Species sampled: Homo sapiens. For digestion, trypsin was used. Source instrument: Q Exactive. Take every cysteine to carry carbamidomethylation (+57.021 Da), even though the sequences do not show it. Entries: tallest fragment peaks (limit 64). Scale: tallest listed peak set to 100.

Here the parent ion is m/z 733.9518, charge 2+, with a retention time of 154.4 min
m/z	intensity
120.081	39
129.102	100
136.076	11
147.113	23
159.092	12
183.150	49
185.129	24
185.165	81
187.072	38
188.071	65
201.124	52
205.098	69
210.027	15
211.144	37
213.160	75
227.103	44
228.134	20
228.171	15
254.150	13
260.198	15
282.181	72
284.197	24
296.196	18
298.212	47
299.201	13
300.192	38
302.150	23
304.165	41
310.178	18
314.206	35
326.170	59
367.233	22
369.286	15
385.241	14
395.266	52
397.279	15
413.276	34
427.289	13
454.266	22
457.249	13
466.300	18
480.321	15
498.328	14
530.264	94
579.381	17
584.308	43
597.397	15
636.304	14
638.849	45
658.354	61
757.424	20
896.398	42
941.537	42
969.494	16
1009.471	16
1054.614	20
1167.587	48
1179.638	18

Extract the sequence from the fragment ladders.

Given a precursor m/z of 733.9518 and a charge of 2+, the neutral mass equals 1465.889 Da.

y series read C-terminus first; origin at water plus a proton (19.018):
y1 205.098: +186.080 = W
y2 304.165: +99.067 = V
y4 530.264: +226.099 = maybe E + P; order not shown
y5 658.354: +128.090 = K
y6 757.424: +99.070 = V
y8 941.537: +184.113 = maybe A + L/I; order not shown
y9 1054.614: +113.077 = L/I
From the last y ion to the intact peptide (MH+): 412.28 = unidentified residues

From a start of one proton (1.007), the b ions read from the N-terminal end:
b2 213.160: +212.153 = maybe L/I + V; order not shown
b3 300.192: +87.032 = S
b4 413.276: +113.084 = L/I
b6 597.397: +184.121 = maybe A + L/I; order not shown

Joining the ladders at b 597.397 and y 941.537: 71.03 = A
Joining the ladders at b 597.397 and y 757.424: 113.08 = L/I

Together the steps give [212.153 Da]SLLALVK[226.099 Da]VW, with each open stretch written as its mass. Leu and Ile weigh the same, so both are written L.

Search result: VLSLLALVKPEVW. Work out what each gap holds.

VL weighs 212.152, for the gap of 212.153.
PE weighs 226.095, for the gap of 226.099.
The whole peptide comes to 1465.891 Da, against 1465.889 measured.

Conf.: 99%
Matched peaks: imm(W) (159.092), a2 (185.165), y1 (205.098), b2 (213.160), b3-H2O (282.181), internal ALV (284.197), internal LSL-H2O (296.196), internal LLA (298.212), b3 (300.192), y2 (304.165), internal LSL (314.206), internal PEV (326.170), internal SLLA (385.241), b4-H2O (395.266), internal LALV (397.279), b4 (413.276), internal LSLL (427.289), internal VKPE (454.266), y4 (530.264), b6-H2O (579.381), b6 (597.397), y5 (658.354), y6 (757.424), y8 (941.537), y9 (1054.614)